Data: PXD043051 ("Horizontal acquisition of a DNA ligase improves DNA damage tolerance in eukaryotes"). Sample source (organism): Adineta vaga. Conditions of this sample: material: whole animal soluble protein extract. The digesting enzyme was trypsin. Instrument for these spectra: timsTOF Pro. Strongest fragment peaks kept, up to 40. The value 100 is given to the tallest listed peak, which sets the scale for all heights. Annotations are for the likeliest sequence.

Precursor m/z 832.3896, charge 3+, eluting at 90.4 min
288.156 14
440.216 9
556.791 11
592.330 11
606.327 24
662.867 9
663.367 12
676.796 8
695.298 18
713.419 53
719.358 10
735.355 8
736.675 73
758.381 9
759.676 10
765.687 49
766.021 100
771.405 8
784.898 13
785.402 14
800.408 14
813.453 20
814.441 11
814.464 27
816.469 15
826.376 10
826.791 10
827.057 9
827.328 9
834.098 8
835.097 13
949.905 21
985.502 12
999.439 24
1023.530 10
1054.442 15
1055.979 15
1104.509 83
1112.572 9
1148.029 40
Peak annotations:
695.298  y5
1054.442  y8
949.905  y15 2+
999.439  y16 2+
1055.979  y17 2+
1104.509  y18 2+
736.675  y18 3+
1148.029  y19 2+
765.687  y19 3+
288.156  b3
766.021  y19 3+ iso1
Potential peptides:
1. SLSPIVDC(+57.02)GVHYIDIMC(+57.02)QMTR: 90%
Calculated monoisotopic mass: 2494.1477 Da
Mass error: -0.3 ppm
Bonds covered: 7 of 20
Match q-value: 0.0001